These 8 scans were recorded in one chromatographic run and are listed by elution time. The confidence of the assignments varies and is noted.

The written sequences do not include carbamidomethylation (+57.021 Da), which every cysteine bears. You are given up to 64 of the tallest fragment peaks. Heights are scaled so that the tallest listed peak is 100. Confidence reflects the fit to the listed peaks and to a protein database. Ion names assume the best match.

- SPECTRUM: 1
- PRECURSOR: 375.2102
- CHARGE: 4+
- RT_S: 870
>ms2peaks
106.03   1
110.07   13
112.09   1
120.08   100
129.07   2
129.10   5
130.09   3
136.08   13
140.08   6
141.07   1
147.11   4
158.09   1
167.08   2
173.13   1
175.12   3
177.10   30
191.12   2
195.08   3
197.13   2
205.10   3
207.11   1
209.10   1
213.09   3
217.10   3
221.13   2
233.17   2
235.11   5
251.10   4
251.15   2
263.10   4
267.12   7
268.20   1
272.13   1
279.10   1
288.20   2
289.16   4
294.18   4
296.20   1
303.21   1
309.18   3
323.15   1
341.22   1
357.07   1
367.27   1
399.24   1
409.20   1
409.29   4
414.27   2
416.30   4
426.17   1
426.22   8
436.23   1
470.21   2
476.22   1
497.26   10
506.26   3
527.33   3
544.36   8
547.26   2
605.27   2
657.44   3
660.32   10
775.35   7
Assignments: [(120.08, "imm(F)"), (110.07, "imm(H)"), (544.36, "y4"), (129.10, "y1-H2O"), (416.30, "y3"), (147.11, "y1"), (527.33, "y4-NH3"), (657.44, "y5"), (130.09, "y1-NH3"), (605.27, "b5-H2O"), (251.15, "internal LH"), (470.21, "internal HNAF"), (112.09, "imm(R-NH3)"), (323.15, "internal HNA"), (436.23, "internal LHNA"), (303.21, "y2")]
ID: EELHNAFLQLRK - 90%
Modified residues: none | Molecular formula: C67H108N20O19 | Calculated monoisotopic mass: 1496.8100 Da | Mass error: +1.2 ppm | Taxon: Helicobacter pylori

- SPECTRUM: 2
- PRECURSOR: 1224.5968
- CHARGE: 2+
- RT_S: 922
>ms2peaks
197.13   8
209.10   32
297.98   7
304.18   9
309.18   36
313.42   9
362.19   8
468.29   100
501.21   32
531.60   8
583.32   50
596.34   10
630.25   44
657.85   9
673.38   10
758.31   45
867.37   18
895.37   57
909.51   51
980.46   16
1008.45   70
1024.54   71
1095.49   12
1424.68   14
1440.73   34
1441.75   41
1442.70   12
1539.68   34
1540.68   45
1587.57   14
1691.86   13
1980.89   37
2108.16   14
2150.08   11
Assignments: no ion series assigned
ID: no confident match

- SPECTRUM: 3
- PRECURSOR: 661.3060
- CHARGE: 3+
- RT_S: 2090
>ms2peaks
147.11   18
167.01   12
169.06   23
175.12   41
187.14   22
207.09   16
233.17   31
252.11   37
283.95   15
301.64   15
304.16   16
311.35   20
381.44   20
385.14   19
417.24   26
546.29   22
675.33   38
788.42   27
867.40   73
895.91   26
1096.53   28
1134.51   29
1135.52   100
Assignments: no ion series assigned
ID: unknown

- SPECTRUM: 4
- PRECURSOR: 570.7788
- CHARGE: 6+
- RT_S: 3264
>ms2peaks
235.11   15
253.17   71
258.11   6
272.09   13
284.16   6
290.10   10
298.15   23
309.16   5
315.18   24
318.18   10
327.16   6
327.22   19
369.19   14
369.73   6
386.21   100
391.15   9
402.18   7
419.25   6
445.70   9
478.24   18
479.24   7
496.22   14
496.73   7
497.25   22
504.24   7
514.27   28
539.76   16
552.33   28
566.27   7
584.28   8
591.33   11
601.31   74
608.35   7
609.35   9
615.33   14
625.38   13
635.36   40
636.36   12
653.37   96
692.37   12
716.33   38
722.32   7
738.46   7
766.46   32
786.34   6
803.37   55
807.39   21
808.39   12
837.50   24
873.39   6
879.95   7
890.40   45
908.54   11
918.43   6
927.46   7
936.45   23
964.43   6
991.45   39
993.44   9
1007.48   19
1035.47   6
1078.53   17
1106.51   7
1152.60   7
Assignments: no ion series assigned
ID: no peptide assigned

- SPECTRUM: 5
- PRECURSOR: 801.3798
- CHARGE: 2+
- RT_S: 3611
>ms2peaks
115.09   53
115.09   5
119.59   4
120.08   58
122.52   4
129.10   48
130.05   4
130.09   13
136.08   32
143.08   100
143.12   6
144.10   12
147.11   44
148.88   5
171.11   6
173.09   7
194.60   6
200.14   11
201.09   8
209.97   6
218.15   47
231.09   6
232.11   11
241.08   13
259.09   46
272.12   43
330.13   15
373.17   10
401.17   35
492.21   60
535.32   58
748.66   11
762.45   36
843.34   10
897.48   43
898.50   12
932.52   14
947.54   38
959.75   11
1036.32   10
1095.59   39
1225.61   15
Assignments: [(120.08, "imm(F)"), (129.10, "y1-H2O"), (218.15, "y2"), (259.09, "b2"), (147.11, "y1"), (330.13, "b3"), (130.09, "y1-NH3"), (241.08, "b2-H2O"), (200.14, "y2-H2O"), (231.09, "a2")]
ID: EEASKFFMDLADAK - 70%

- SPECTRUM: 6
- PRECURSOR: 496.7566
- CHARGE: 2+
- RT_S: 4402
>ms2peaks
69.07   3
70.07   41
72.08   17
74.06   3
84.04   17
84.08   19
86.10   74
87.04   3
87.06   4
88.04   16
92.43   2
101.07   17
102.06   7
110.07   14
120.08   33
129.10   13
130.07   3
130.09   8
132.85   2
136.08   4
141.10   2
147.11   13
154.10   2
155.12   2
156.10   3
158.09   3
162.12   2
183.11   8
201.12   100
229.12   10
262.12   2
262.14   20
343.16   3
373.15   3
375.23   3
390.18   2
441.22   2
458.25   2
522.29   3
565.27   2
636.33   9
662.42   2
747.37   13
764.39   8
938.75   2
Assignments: [(201.12, "a2"), (86.10, "imm(L/I)"), (120.08, "imm(F)"), (262.14, "y2"), (84.08, "imm(K-NH3)"), (101.07, "imm(Q)"), (84.04, "imm(Q-NH3)"), (88.04, "a1"), (129.10, "y1-H2O"), (747.37, "y6-NH3"), (147.11, "y1"), (229.12, "b2"), (636.33, "y5"), (764.39, "y6"), (130.09, "y1-NH3"), (87.06, "imm(N)"), (522.29, "y4"), (375.23, "y3"), (390.18, "internal QNF"), (262.12, "internal NF")]
ID: DLQNFLDK - 98%
Modified residues: none | Molecular formula: C44H69N11O15 | Calculated monoisotopic mass: 991.4975 Da | Mass error: +1.2 ppm

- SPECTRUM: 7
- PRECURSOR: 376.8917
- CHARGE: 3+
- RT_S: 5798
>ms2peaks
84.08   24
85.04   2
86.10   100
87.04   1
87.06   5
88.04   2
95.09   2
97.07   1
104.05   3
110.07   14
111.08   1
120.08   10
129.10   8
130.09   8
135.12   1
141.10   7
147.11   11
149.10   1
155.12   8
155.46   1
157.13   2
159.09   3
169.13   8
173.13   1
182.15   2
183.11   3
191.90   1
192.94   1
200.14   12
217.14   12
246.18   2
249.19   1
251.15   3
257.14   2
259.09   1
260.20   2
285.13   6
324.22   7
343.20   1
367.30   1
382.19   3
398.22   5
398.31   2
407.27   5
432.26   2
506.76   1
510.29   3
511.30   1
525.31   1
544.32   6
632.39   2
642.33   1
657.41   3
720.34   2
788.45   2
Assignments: [(86.10, "imm(L/I)"), (84.08, "imm(K-NH3)"), (110.07, "imm(H)"), (200.14, "a2"), (147.11, "y1"), (120.08, "imm(F)"), (129.10, "y1-H2O"), (130.09, "y1-NH3"), (285.13, "internal HF"), (544.32, "y4"), (407.27, "y3"), (398.22, "internal LHF"), (87.06, "a1"), (657.41, "y5"), (104.05, "imm(M)"), (382.19, "internal MLH"), (251.15, "internal LH"), (788.45, "y6"), (260.20, "y2"), (257.14, "internal HF-CO")]
ID: NIIMLHFIK - 95%
Modified residues: none | Molecular formula: C54H89N13O11S | Calculated monoisotopic mass: 1127.6525 Da | Mass error: +0.7 ppm

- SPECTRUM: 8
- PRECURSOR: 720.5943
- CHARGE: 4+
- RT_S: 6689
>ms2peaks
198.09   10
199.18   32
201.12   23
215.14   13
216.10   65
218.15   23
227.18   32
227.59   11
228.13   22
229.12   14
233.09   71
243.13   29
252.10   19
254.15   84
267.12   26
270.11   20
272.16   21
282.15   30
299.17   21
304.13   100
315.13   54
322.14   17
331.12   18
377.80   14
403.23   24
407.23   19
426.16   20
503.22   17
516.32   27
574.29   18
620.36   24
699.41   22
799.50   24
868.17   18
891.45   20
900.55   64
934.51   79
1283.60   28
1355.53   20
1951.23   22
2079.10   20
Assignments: no ion series assigned
ID: unknown

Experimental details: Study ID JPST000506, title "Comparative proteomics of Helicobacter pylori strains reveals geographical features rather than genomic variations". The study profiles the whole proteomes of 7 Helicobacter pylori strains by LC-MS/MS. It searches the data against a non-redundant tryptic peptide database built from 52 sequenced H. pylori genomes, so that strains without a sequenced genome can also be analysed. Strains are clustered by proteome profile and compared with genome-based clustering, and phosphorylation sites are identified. The sample: organism: Helicobacter pylori. The digesting enzyme was trypsin.